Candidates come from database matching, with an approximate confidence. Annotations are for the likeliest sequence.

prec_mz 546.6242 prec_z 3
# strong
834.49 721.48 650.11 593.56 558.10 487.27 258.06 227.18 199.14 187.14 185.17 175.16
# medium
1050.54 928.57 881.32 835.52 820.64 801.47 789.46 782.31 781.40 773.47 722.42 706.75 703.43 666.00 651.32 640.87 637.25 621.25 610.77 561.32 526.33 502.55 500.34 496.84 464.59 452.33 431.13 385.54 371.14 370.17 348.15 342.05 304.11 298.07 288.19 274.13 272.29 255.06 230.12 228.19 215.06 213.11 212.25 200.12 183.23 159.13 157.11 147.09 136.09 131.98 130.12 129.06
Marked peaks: 199.14 a2 | 650.11 y11^2 | 227.18 b2 | 593.56 y10^2 | 558.10 y9^2 | 175.16 y1 | 159.13 W immonium | 781.40 y7 | 706.75 y12^2 | 157.11 y1-18 | 464.59 y8^2 | 500.34 y4 | 928.57 y8 | 637.25 y5
Assignment: LLLLAWM(ox)GSHTHSR (confidence 99%)
Modified residues: oxidation on M7
Elemental formula: C73H116N22O19S
Theoretical neutral mass: 1636.8508 Da
Backbone bonds with an ion: 9 of 13
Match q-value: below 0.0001
Taxon: Mycolicibacterium smegmatis
Measured neutral mass: 1636.851 Da

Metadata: The sample was prepared from Mycolicibacterium smegmatis. Experimental condition: material: whole cells; medium: Middlebrook 7H9; time: mid-exponential phase (OD600 0.8); genotype: nagA deletion mutant. Digestion of the proteins employed trypsin. The experiment used Orbitrap Fusion as its mass spectrometer. MS2 resolution: low (0.5 m/z tolerance).